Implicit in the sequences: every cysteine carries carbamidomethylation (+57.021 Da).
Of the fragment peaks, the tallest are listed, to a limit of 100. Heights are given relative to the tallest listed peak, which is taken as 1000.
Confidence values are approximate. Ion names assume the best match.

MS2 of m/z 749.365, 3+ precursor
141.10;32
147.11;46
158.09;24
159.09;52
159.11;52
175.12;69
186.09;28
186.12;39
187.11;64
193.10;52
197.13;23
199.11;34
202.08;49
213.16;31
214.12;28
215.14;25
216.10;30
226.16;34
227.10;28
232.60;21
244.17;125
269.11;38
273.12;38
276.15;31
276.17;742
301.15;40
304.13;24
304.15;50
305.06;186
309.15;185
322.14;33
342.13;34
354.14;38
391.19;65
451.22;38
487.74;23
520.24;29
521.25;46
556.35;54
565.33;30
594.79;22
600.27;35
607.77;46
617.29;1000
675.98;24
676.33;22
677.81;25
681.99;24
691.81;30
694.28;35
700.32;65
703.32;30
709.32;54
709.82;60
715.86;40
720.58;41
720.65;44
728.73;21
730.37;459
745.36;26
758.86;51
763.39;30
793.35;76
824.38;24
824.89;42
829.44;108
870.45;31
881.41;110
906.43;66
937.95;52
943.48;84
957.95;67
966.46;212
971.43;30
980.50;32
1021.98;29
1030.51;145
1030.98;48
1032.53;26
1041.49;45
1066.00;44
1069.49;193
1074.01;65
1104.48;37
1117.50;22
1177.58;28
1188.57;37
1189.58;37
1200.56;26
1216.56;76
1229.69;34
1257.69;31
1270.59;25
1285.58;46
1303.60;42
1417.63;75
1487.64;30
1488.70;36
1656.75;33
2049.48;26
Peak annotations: y1 = 175.12 | y2 = 276.17 | y3 = 391.19 | y4 = 520.24 | y5 = 617.29 | y5 2+ = 309.15 | y6 = 730.37 | y7 = 829.44 | y8 = 943.48 | y9 = 1030.51 | y10 = 1177.58 | y14 2+ = 824.38 | y15 2+ = 881.41 | y16 2+ = 937.95 | y17 2+ = 966.46 | y19 2+ = 1074.01 | b2 = 187.11 | b8 = 793.35 | b9 = 906.43 | b10 = 1069.49 | b11 = 1216.56 | b12 = 1303.60 | b13 = 1417.63 | y1-NH3 = 158.09 | y5-NH3 = 600.27 | y17-NH3 2+ = 957.95 | y18-NH3 2+ = 1021.98 | b12-H2O = 1285.58 | a2 = 159.11 | a10 = 1041.49 | a11 = 1188.57 | internal-QG = 186.09 | internal-NV-CO = 186.12 | internal-PE-CO = 199.11 | internal-SN = 202.08 | internal-VL = 213.16 | internal-NV = 214.12 | internal-SQ = 216.10 | internal-PE = 227.10 | internal-SQG = 273.12 | internal-SNV = 301.15 | internal-PED = 342.13 | a11 M+1 = 1189.58
Interpretation: VSQGLNGDLYFSNVLPEDTR + a sodium ion in place of a proton (+21.982 Da) (site open) (0.90)
Protein match: Neuronal cell adhesion molecule (Nrcam, Q810U4) | Location: 188-207 | Precursor neutral mass: 2245.073 Da

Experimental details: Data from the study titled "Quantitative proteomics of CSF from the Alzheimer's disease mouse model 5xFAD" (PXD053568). The sample was taken from Mus musculus. Conditions of this sample: material: cerebrospinal fluid. Digestion enzyme: trypsin. These are HCD spectra acquired on Q Exactive HF.